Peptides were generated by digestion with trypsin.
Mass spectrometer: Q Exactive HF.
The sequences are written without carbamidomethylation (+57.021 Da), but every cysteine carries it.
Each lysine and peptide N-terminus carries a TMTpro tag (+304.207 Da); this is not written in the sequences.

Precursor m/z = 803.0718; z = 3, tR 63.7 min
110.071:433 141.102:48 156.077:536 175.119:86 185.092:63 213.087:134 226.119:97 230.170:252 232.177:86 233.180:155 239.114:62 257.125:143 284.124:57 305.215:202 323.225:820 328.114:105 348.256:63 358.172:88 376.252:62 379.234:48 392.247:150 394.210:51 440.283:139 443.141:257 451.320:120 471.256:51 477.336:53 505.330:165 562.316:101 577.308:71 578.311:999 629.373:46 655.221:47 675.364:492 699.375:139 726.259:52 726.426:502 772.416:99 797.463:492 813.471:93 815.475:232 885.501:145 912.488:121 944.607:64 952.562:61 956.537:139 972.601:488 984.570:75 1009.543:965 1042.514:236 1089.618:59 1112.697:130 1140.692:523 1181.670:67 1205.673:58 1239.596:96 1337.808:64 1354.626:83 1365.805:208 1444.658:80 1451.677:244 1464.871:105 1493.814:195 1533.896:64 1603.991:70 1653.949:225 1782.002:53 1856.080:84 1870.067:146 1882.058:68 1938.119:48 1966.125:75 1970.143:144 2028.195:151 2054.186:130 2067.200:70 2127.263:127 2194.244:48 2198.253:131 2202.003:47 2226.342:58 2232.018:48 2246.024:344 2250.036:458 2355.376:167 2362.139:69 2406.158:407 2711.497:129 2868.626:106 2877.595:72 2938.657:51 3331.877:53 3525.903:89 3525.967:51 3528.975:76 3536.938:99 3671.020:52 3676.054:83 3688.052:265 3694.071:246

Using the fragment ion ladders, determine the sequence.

Precursor m/z 803.0718, charge 3+, neutral mass 2406.194 Da.

y series (read from the C-terminus; start 19.018, water plus a proton):
y1 175.119: +156.101 = R
y? 629.373: +454.254 = residues not identified by this step
y? 726.426: +97.053 = P
y? 797.463: +71.037 = A
y? 912.488: +115.025 = D
y? 1009.543: +97.055 = P
y? 1239.596: +230.053 = possibly D + D
y? 1354.626: +115.030 = D
y? 1451.677: +97.051 = P
Remainder from the last y ion to MH+: 955.52 = residues not identified by this step

b series, N-terminal end first, starting from the mass of a proton (1.007):
b1 376.252: +375.245 = A with the terminal +304.21
b3 578.311: +202.059 = a gap (could be A + M, or D + S, in either order)
b4 675.364: +97.053 = P
b5 772.416: +97.052 = P
b6 885.501: +113.085 = L/I
b7 956.537: +71.036 = A

That gives A[202.059 Da]PPLAPD[230.053 Da]PDAP[454.254 Da]R; these steps do not settle the rest. Mass does not tell L from I, so L stands for either.

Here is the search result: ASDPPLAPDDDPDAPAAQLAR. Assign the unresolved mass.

The gap of 202.059 is SD, calculated 202.059.
The gap of 230.053 is DD, calculated 230.054.
The gap of 454.254 is AAQLA, calculated 454.254.
Peptide mass: 2406.199 Da (calculated).

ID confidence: 99%
Interpreted peaks: 175.119 (y1 +R), 629.373 (y6), 726.426 (y7 +P), 797.463 (y8 +A), 912.488 (y9 +D), 1009.543 (y10 +P), 1239.596 (y12 +DD), 1354.626 (y13 +D), 1451.677 (y14 +P), 376.252 (b1 +A), 578.311 (b3 +SD), 675.364 (b4 +P), 772.416 (b5 +P), 885.501 (b6 +L), 956.537 (b7 +A), 348.256 (a1), 284.124 (int(APD)), 328.114 (int(PDD)), 379.234 (int(PPLA)), 443.141 (int(PDDD)), 655.221 (int(PDDDPD)), 305.215 (tag ion)